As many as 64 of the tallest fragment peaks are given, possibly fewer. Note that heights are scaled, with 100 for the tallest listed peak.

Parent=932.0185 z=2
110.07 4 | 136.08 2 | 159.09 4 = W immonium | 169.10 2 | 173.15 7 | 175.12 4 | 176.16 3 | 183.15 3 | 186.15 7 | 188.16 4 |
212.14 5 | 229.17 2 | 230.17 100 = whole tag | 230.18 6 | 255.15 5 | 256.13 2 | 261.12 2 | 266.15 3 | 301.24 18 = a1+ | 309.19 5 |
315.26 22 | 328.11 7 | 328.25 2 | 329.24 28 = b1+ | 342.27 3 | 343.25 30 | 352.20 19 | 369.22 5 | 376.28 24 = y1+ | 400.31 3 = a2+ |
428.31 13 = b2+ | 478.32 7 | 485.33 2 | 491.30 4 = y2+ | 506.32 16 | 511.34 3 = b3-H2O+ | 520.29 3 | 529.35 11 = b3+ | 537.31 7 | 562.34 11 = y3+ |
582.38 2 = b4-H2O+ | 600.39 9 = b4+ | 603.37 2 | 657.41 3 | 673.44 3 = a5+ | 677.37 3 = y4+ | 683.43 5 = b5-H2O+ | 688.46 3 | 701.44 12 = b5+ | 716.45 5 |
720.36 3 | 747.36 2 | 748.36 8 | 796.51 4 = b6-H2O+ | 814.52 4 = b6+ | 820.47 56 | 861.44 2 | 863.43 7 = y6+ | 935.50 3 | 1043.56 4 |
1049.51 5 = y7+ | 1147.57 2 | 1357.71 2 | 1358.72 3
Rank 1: (+229.16)-VVTATLWGEDADK(+229.16) (99%)
Chemical formula: C78[13C]8H137N17[15N]2O26; Calculated monoisotopic mass: 1862.0191 Da; Precursor mass error: +1.8 ppm; Bonds covered: 11 of 12; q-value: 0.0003; Source protein: Replication protein A 70 kDa DNA-binding subunit (RPA1, P27694); Position in protein: 355-367

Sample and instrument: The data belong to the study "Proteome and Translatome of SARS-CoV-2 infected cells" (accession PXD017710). Taxonomy: Homo sapiens. The sample: run type: fraction series; material: cells; fraction: 4. Proteins were subjected to digestion with trypsin. The peptide ions were fragmented by HCD; the mass spectrometer was Q Exactive HF.